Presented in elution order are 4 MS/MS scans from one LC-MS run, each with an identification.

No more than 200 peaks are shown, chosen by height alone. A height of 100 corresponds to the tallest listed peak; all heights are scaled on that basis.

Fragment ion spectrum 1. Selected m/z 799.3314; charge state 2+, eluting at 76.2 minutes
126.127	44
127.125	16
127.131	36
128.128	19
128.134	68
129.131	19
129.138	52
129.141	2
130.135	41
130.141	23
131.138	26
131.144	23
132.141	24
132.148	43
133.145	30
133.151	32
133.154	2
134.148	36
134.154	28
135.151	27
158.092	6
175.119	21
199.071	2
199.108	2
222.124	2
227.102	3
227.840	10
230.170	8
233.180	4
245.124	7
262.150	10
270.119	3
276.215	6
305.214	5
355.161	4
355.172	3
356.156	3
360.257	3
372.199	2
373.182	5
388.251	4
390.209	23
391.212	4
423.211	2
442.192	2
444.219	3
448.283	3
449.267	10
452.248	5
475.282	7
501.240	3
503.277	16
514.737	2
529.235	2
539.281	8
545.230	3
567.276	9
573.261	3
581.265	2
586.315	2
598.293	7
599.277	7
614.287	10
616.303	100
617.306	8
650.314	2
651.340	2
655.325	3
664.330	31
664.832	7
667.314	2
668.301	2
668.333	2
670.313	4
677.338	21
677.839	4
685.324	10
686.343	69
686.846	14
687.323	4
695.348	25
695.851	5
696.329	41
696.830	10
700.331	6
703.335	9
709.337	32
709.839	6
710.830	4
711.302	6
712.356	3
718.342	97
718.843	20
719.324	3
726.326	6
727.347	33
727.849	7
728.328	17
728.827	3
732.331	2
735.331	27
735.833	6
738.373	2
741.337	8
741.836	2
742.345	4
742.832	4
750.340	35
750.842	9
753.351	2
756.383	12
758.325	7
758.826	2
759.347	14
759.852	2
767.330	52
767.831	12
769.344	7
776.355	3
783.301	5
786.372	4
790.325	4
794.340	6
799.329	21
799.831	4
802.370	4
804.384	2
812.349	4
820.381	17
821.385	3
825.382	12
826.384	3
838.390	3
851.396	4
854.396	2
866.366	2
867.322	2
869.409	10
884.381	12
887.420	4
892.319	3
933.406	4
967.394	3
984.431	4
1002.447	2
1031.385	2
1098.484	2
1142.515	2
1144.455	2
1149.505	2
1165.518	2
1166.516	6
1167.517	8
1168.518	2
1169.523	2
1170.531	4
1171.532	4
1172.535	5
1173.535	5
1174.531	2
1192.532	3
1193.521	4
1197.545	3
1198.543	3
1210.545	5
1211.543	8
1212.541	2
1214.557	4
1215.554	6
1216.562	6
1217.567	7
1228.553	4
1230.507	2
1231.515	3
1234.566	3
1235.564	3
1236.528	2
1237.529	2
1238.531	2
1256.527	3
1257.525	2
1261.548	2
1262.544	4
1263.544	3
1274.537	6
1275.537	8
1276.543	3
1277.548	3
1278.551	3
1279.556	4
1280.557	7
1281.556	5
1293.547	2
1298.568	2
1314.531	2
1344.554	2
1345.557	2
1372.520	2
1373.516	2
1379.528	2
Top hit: [TMTpro]-M[Oxidation]DM[Oxidation]TS[Phospho]PEQSR (fairly confident); else [TMTpro]-M[Oxidation]DM[Oxidation]T[Phospho]SPEQSR (doubtful)
Precursor mass error: -0.2 ppm
Matched peaks, taking the likeliest candidate: [(126.127, "reporter"), (127.125, "reporter"), (127.131, "reporter"), (128.128, "reporter"), (128.134, "reporter"), (129.131, "reporter"), (129.138, "reporter"), (129.141, "reporter"), (130.135, "reporter"), (130.141, "reporter"), (131.138, "reporter"), (131.144, "reporter"), (132.141, "reporter"), (132.148, "reporter"), (133.145, "reporter"), (133.151, "reporter"), (133.154, "reporter"), (134.148, "reporter"), (134.154, "reporter"), (135.151, "reporter"), (158.092, "y1-NH3"), (175.119, "y1"), (245.124, "y2-NH3"), (262.150, "y2"), (305.214, "whole tag"), (355.161, "internal PEQ"), (372.199, "y3-H2O"), (373.182, "y3-NH3"), (390.209, "y3"), (391.212, "y3 13C"), (442.192, "internal PEQS"), (452.248, "b1"), (501.240, "y4-H2O"), (503.277, "b2-CH4SO"), (539.281, "a2"), (567.276, "b2"), (598.293, "y5-H2O"), (599.277, "y5-NH3"), (616.303, "y5"), (617.306, "y5 13C"), (650.314, "b3-CH4SO"), (685.324, "y6-H3PO4"), (750.340, "parent-H3PO4 2+"), (750.842, "parent-H3PO4 2+ 13C"), (767.330, "parent-CH4SO 2+"), (767.831, "parent-CH4SO 2+ 13C"), (783.301, "y6"), (786.372, "y7-H3PO4"), (790.325, "parent-H2O 2+"), (799.329, "parent 2+"), (799.831, "parent 2+ 13C"), (867.322, "y7-NH3"), (884.381, "b5-H3PO4"), (933.406, "y8-H3PO4"), (1031.385, "y8"), (1144.455, "b7-CH4SO")]

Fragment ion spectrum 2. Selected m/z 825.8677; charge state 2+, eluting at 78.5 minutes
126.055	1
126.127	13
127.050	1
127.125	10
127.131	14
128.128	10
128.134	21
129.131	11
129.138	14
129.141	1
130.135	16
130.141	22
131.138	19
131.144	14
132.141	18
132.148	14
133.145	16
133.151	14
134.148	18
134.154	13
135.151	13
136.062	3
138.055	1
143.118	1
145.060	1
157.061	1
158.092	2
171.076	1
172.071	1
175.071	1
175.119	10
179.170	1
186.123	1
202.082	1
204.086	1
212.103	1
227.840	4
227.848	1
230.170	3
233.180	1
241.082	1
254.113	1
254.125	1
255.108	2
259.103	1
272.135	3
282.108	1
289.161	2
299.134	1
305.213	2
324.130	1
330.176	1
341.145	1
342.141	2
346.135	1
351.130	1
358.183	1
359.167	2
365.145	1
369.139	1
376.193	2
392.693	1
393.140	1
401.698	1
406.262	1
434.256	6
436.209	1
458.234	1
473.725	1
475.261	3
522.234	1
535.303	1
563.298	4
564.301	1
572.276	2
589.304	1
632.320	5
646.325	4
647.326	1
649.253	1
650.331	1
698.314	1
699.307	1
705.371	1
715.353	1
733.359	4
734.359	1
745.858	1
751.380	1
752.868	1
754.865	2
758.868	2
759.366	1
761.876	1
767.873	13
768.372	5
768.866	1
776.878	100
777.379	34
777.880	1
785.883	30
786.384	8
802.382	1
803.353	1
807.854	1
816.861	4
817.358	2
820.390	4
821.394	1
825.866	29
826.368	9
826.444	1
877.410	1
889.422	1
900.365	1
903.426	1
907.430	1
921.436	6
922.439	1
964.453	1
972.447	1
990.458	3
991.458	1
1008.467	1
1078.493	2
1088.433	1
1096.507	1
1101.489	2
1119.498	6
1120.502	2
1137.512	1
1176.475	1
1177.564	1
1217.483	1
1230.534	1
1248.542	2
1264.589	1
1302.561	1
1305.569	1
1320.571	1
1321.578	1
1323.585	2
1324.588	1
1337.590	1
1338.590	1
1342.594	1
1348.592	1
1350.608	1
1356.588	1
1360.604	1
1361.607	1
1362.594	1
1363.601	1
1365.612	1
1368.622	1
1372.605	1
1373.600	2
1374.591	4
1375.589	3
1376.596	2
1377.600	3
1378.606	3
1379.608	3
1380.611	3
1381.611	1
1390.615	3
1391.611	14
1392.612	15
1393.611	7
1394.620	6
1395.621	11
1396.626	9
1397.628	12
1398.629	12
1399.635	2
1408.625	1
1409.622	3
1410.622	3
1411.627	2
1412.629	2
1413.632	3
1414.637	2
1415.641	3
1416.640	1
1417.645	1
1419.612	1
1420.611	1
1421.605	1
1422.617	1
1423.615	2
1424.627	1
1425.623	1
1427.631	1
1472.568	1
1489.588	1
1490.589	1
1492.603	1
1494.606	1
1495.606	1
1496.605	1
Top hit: [TMTpro]-EES[Phospho]TSSGNVSNR (confident)
Precursor mass error: -0.6 ppm
Matched peaks: [(126.127, "reporter"), (127.050, "internal SG-H2O"), (127.125, "reporter"), (127.131, "reporter"), (128.128, "reporter"), (128.134, "reporter"), (129.131, "reporter"), (129.138, "reporter"), (129.141, "reporter"), (130.135, "reporter"), (130.141, "reporter"), (131.138, "reporter"), (131.144, "reporter"), (132.141, "reporter"), (132.148, "reporter"), (133.145, "reporter"), (133.151, "reporter"), (134.148, "reporter"), (134.154, "reporter"), (135.151, "reporter"), (145.060, "internal SG"), (157.061, "internal SS-H2O"), (158.092, "y1-NH3"), (172.071, "internal GN"), (175.071, "internal SS"), (175.119, "y1"), (202.082, "internal SN"), (259.103, "internal SGN"), (272.135, "y2-NH3"), (289.161, "y2"), (305.213, "whole tag"), (346.135, "internal SSGN"), (358.183, "y3-H2O"), (359.167, "y3-NH3"), (376.193, "y3"), (401.698, "y8-H2O 2+"), (406.262, "a1"), (434.256, "b1"), (458.234, "y4-NH3"), (475.261, "y4"), (535.303, "a2"), (563.298, "b2"), (564.301, "b2 13C"), (572.276, "y5-NH3"), (589.304, "y5"), (632.320, "b3-H3PO4"), (646.325, "y6"), (647.326, "y6 13C"), (715.353, "y7-H2O"), (733.359, "y7"), (734.359, "y7 13C"), (776.878, "parent-H3PO4 2+"), (777.379, "parent-H3PO4 2+ 13C"), (777.880, "parent-H3PO4 2+ 13C2"), (802.382, "y8-H2O"), (816.861, "parent-H2O 2+"), (817.358, "parent-H2O 2+ 13C"), (820.390, "y8"), (821.394, "y8 13C"), (825.866, "parent 2+"), (826.368, "parent 2+ 13C"), (900.365, "b5-H2O"), (903.426, "y9-H2O"), (907.430, "b6-H3PO4"), (921.436, "y9"), (922.439, "y9 13C"), (964.453, "b7-H3PO4"), (990.458, "y10-H3PO4"), (991.458, "y10-H3PO4 13C"), (1078.493, "b8-H3PO4"), (1088.433, "y10"), (1119.498, "y11-H3PO4"), (1120.502, "y11-H3PO4 13C"), (1176.475, "b8"), (1177.564, "b9-H3PO4"), (1217.483, "y11"), (1264.589, "b10-H3PO4")]

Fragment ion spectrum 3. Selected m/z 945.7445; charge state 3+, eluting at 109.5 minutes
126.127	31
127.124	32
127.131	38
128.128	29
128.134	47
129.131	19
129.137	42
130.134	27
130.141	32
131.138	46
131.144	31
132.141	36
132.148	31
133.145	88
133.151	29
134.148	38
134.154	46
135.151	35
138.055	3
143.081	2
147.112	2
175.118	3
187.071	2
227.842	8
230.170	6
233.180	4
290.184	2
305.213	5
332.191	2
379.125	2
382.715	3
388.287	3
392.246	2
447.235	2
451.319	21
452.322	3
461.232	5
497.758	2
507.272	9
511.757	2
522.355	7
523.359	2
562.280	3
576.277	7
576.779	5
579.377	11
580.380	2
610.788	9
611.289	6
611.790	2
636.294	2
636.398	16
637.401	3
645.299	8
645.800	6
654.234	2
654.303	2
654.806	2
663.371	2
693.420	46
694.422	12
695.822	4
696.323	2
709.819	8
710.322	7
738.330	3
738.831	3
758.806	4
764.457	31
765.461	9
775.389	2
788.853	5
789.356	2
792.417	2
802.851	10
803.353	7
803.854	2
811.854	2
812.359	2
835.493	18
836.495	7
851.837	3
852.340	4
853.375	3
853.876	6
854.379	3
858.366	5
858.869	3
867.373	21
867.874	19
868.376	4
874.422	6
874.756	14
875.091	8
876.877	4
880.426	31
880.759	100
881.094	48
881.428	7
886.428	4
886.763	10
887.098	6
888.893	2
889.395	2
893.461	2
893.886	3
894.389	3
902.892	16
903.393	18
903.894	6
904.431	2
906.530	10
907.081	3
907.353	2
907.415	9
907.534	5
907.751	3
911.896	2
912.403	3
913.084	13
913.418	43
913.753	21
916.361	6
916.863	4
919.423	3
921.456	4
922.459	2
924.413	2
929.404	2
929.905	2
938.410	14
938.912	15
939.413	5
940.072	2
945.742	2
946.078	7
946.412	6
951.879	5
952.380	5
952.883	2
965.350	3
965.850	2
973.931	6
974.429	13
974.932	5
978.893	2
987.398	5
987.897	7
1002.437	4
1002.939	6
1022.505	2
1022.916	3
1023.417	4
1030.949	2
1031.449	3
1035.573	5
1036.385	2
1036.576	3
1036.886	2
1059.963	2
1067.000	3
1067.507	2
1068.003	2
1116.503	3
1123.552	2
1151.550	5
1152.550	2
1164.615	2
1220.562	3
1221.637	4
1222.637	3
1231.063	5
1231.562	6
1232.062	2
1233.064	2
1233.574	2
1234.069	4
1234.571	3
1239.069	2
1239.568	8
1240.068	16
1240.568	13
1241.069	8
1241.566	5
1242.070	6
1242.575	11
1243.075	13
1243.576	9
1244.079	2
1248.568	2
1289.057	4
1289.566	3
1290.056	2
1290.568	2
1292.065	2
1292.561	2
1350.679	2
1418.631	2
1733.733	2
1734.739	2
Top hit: [TMTpro]-SDREETES[Phospho]S[Phospho]EGEEAAAGGGAK[TMTpro] (confident)
Precursor mass error: -0.9 ppm; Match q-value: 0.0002
Matched peaks: [(126.127, "reporter"), (127.124, "reporter"), (127.131, "reporter"), (128.128, "reporter"), (128.134, "reporter"), (129.131, "reporter"), (129.137, "reporter"), (130.134, "reporter"), (130.141, "reporter"), (131.138, "reporter"), (131.144, "reporter"), (132.141, "reporter"), (132.148, "reporter"), (133.145, "reporter"), (133.151, "reporter"), (134.148, "reporter"), (134.154, "reporter"), (135.151, "reporter"), (305.213, "whole tag"), (332.191, "b3 2+"), (392.246, "b1"), (451.319, "y1"), (452.322, "y1 13C"), (461.232, "b5 2+"), (507.272, "b2"), (511.757, "b6 2+"), (522.355, "y2"), (523.359, "y2 13C"), (576.277, "b7 2+"), (576.779, "b7 2+ 13C"), (579.377, "y3"), (580.380, "y3 13C"), (610.788, "b8-H3PO4 2+"), (611.289, "b8-H3PO4 2+ 13C"), (611.790, "b8-H3PO4 2+ 13C2"), (636.398, "y4"), (637.401, "y4 13C"), (663.371, "b3"), (693.420, "y5"), (694.422, "y5 13C"), (758.806, "b10-H3PO4 2+"), (764.457, "y6"), (765.461, "y6 13C"), (775.389, "b4-NH3"), (792.417, "b4"), (835.493, "y7"), (836.495, "y7 13C"), (851.837, "b12-H3PO4 2+"), (852.340, "b12-H3PO4 2+ 13C"), (858.366, "y15-H3PO4 2+"), (858.869, "y15-H3PO4 2+ 13C"), (893.461, "a5"), (904.431, "b5-NH3"), (906.530, "y8"), (907.353, "y15 2+"), (913.084, "parent-H3PO4 3+"), (916.361, "b13-H3PO4 2+"), (916.863, "b13-H3PO4 2+ 13C"), (921.456, "b5"), (922.459, "b5 13C"), (940.072, "parent-NH3 3+"), (945.742, "parent 3+"), (951.879, "b14-H3PO4 2+"), (952.380, "b14-H3PO4 2+ 13C"), (952.883, "b14-H3PO4 2+ 13C2"), (965.350, "b13 2+"), (965.850, "b13 2+ 13C"), (987.398, "b15-H3PO4 2+"), (987.897, "b15-H3PO4 2+ 13C"), (1022.505, "b6"), (1022.916, "b16-H3PO4 2+"), (1023.417, "b16-H3PO4 2+ 13C"), (1035.573, "y9"), (1036.385, "b15 2+"), (1036.576, "y9 13C"), (1036.886, "b15 2+ 13C"), (1123.552, "a7"), (1151.550, "b7"), (1152.550, "b7 13C"), (1164.615, "y10"), (1220.562, "b8-H3PO4"), (1221.637, "y11"), (1222.637, "y11 13C"), (1350.679, "y12")]

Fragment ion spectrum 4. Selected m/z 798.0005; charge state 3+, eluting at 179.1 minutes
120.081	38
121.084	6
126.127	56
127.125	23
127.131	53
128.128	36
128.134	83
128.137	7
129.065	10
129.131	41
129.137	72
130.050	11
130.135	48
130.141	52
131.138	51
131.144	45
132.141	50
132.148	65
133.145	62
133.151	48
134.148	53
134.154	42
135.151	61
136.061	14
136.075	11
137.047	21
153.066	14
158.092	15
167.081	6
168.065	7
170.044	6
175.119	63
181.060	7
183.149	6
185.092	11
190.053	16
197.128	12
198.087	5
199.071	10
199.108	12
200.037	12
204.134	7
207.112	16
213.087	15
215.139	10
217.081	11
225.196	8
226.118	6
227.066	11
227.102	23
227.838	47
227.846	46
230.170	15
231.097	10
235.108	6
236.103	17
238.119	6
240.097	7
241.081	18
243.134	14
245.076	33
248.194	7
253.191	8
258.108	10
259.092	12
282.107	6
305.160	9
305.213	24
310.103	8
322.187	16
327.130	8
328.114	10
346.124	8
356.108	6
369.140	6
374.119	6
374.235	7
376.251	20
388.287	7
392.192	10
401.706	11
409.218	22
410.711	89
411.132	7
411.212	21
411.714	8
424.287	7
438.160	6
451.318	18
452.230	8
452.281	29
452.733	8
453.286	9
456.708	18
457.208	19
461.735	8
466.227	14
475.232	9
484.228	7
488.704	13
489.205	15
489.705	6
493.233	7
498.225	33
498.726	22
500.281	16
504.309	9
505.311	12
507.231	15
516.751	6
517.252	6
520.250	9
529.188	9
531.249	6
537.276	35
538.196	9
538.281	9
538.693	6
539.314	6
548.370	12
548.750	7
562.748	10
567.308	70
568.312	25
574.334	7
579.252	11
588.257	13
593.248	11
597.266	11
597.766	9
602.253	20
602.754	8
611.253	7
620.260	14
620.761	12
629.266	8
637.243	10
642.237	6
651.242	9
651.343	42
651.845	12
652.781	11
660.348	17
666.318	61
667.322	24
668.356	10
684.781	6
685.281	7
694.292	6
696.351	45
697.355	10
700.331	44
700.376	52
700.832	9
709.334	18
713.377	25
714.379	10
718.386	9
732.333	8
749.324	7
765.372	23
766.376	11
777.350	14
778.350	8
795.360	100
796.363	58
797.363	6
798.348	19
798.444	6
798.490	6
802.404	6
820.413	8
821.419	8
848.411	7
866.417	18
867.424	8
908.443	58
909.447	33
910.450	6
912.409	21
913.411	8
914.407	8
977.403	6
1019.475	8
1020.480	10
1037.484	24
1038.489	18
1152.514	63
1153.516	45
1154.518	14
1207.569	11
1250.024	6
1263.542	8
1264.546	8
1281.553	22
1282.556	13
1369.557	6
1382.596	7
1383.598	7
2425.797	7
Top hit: [TMTpro]-FDES[Phospho]M[Oxidation]TEDEIEEQSFR (fairly confident)
Precursor mass error: +0.4 ppm; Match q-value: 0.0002
Matched peaks: [(120.081, "imm F"), (121.084, "imm F 13C"), (126.127, "reporter"), (127.125, "reporter"), (127.131, "reporter"), (128.128, "reporter"), (128.134, "reporter"), (128.137, "reporter"), (129.131, "reporter"), (129.137, "reporter"), (130.135, "reporter"), (130.141, "reporter"), (131.138, "reporter"), (131.144, "reporter"), (132.141, "reporter"), (132.148, "reporter"), (133.145, "reporter"), (133.151, "reporter"), (134.148, "reporter"), (134.154, "reporter"), (135.151, "reporter"), (158.092, "y1-NH3"), (175.119, "y1"), (305.160, "y2-NH3"), (305.213, "whole tag"), (322.187, "y2"), (328.114, "internal TED-H2O"), (346.124, "internal TED"), (356.108, "internal EDE-H2O"), (374.119, "internal EDE"), (392.192, "y3-NH3"), (409.218, "y3"), (424.287, "a1"), (452.281, "b1"), (453.286, "b1 13C"), (520.250, "y4-NH3"), (537.276, "y4"), (538.281, "y4 13C"), (539.314, "a2"), (567.308, "b2"), (568.312, "b2 13C"), (666.318, "y5"), (667.322, "y5 13C"), (668.356, "a3"), (696.351, "b3"), (697.355, "b3 13C"), (765.372, "b4-H3PO4"), (766.376, "b4-H3PO4 13C"), (777.350, "y6-H2O"), (778.350, "y6-H2O 13C"), (795.360, "y6"), (796.363, "y6 13C"), (797.363, "y6 13C2"), (908.443, "y7"), (909.447, "y7 13C"), (910.450, "y7 13C2"), (912.409, "b5-H3PO4"), (913.411, "b5-H3PO4 13C"), (914.407, "b5-H3PO4 13C2"), (1019.475, "y8-H2O"), (1037.484, "y8"), (1038.489, "y8 13C"), (1152.514, "y9"), (1153.516, "y9 13C"), (1154.518, "y9 13C2"), (1263.542, "y10-H2O"), (1264.546, "y10-H2O 13C"), (1281.553, "y10"), (1282.556, "y10 13C"), (1382.596, "y11"), (1383.598, "y11 13C")]

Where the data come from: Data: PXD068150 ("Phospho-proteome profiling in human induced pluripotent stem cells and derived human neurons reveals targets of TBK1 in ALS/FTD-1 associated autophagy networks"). The sample originates from Homo sapiens. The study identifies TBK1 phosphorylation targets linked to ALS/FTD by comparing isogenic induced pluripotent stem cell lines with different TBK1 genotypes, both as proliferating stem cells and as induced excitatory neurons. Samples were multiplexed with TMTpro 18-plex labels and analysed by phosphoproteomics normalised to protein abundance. Cell pellets lysed in guanidine HCl, reduced, alkylated, LysC/trypsin digested, TMTpro 18-plex labelled and pooled; TiO2 phosphopeptide enrichment with flow-through kept; high-pH reversed-phase fractionation; Orbitrap LC-MS/MS with HCD MS2. Sample details: method: TMTpro 18-plex, Orbitrap HCD MS2. Digestion: trypsin. How were the ions fragmented? By HCD.